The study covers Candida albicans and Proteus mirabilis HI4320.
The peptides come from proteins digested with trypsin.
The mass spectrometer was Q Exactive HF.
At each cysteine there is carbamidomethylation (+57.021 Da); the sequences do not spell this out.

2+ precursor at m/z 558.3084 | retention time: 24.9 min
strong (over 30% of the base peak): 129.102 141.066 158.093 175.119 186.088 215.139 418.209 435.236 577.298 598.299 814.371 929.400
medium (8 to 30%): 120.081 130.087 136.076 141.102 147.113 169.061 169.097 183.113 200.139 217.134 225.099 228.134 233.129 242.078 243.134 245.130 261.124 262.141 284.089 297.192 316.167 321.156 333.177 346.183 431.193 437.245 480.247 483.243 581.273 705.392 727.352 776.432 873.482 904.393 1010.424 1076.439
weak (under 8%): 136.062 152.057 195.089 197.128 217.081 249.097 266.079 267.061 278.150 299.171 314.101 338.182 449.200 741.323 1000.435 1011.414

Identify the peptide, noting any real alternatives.
IEPAKPFADK (firm, 99%)

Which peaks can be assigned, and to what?
147.113 y1
262.141 y2
333.177 y3
480.247 y4
577.298 y5
705.392 y6
776.432 y7
873.482 y8
437.245 y8^2+
243.134 b2
129.102 y1-H2O
130.087 y1-NH3
215.139 a2
297.192 internal PAK
316.167 internal PFA
431.193 internal PFAD
120.081 Imm-F
Another precursor seems to contribute: NADSEYPYR [z=2] - y1 175.119, b2 186.088, y2 338.182, y3 435.236, y4 598.299, y6 814.371, y7 929.400, y8 1000.435